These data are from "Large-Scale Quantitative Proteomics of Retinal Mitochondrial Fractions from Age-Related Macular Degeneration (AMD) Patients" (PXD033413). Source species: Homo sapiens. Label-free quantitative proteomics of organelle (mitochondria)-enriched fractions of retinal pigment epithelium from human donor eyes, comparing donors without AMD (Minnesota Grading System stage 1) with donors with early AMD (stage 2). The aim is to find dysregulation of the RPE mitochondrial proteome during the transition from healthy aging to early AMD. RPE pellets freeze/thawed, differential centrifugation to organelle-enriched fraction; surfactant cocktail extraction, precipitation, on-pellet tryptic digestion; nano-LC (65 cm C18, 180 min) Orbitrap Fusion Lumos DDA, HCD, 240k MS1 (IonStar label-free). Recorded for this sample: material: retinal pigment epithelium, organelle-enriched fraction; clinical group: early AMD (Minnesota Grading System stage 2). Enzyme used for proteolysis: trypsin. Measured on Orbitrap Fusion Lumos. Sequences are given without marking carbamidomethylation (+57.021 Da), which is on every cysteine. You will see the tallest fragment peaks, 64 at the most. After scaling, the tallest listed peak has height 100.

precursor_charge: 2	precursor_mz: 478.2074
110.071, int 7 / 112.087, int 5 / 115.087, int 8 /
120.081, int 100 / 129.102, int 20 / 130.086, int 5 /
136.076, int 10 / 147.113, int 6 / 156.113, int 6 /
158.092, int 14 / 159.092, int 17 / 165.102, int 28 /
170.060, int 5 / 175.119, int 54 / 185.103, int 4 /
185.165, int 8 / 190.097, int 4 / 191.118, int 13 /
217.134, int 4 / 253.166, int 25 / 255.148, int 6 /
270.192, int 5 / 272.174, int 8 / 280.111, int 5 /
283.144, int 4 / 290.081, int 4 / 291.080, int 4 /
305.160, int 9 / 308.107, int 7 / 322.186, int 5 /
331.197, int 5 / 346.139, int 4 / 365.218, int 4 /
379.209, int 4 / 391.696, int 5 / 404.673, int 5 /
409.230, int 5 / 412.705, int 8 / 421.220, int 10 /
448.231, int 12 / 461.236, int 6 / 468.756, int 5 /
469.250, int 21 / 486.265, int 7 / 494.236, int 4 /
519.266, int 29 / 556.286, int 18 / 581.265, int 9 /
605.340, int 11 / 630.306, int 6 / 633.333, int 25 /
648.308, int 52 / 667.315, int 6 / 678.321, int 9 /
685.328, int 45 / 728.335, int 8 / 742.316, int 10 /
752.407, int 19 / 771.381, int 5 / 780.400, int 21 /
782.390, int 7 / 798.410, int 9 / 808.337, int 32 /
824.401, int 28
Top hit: FCEASWR (firm, 99%)
Theoretical neutral mass: 954.4018 Da | Precursor mass error: -1.6 ppm | Share of listed intensity explained: 39% | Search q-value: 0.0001 | Source protein: Ceramide synthase 4 (CERS4, Q9HA82) | Protein positions: 133-139 | Organism: Homo sapiens | Neutral mass: 954.400 Da
Annotated peaks: 112.09 imm R-NH3; 120.08 imm F; 158.09 y(1)-NH3; 159.09 imm W; 175.12 y(1); 280.11 a(2); 308.11 b(2); 404.67 y(6)^2+; 448.23 y(3); 519.27 y(4); 648.31 y(5); 808.34 y(6)